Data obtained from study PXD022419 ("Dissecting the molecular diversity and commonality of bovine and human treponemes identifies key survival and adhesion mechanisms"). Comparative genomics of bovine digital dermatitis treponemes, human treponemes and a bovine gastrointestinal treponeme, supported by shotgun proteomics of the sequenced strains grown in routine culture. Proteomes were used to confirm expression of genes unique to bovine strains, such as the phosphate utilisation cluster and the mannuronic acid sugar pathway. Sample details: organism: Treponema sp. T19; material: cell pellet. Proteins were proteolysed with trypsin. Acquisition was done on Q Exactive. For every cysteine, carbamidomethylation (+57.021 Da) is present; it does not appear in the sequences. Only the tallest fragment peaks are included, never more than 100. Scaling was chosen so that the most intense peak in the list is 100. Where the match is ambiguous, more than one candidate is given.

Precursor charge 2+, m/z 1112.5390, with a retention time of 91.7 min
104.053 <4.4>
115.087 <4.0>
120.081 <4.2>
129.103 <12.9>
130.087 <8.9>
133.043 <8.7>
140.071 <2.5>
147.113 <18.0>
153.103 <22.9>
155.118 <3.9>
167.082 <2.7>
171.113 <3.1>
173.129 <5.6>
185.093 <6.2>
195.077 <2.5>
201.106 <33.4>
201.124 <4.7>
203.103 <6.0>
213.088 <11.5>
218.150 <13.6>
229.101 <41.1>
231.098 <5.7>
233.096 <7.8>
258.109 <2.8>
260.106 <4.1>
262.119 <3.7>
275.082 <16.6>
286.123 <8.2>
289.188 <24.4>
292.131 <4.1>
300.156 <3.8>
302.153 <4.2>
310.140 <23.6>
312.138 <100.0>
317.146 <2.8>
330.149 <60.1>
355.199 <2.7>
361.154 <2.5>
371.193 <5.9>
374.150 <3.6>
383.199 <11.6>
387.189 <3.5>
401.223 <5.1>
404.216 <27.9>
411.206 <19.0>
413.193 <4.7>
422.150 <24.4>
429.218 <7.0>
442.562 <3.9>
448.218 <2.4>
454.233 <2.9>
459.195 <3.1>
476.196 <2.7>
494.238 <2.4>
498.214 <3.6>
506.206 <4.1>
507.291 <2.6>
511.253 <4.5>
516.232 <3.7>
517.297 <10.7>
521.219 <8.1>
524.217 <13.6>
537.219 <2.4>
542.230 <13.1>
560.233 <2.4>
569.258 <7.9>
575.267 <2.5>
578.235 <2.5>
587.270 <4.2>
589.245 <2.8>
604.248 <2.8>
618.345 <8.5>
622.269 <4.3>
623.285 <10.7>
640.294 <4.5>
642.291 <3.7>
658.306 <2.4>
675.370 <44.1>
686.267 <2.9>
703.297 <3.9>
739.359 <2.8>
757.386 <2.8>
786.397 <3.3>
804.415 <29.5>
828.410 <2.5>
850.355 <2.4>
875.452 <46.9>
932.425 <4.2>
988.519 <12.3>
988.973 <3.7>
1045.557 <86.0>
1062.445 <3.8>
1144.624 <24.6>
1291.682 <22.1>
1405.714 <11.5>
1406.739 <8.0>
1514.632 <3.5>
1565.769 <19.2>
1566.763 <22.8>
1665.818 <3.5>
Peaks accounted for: 147.113 = y1 | 218.150 = y2 | 289.188 = y3 | 404.216 = y4 | 517.297 = y5 | 618.345 = y6 | 675.370 = y7 | 804.415 = y8 | 875.452 = y9 | 988.519 = y10 | 1045.557 = y11 | 1144.624 = y12 | 1291.682 = y13 | 1405.714 = y14 | 1565.769 = y15 | 231.098 = b2 | 459.195 = b4 | 560.233 = b5 | 129.103 = y1-H2O | 130.087 = y1-NH3 | 201.124 = y2-NH3 | 387.189 = y4-NH3 | 786.397 = y8-H2O | 988.973 = y19-NH3++ | 213.088 = b2-H2O | 310.140 = b3-H2O | 542.230 = b5-H2O | 1062.445 = b9-H2O | 203.103 = a2 | 300.156 = a3 | 171.113 = int(GL) | 201.106 = int(PM-CO) | 229.101 = int(PM) | 233.096 = int(MT) | 258.109 = int(AEG) | 260.106 = int(VC) | 262.119 = int(NF) | 275.082 = int(CN) | 312.138 = int(TPM-H2O) | 330.149 = int(TPM) | 361.154 = int(TVC) | 371.193 = int(GLAE) | 374.150 = int(VCN) | 422.150 = int(CNF) | 429.218 = int(PMTV) | 521.219 = int(VCNF) | 589.245 = int(PMTVC) | 703.297 = int(PMTVCN) | 104.053 = immonium M | 120.081 = immonium F | 133.043 = immonium C(cam) | 1566.763 = y15 iso1
Proposed sequence: ETPMTVCNFVGLAEGTLDAAK - high
PTMs: only the fixed ones | Elemental formula: C95H154N24O33S2 | Explained intensity: 79% | Source protein: peptidylprolyl isomerase (HMPREF9195_00363, A0AA87TFK2) | Position in protein: 69-89 | Measured neutral mass: 2223.063 Da | Order taken from the database: E1-T2, P3-M4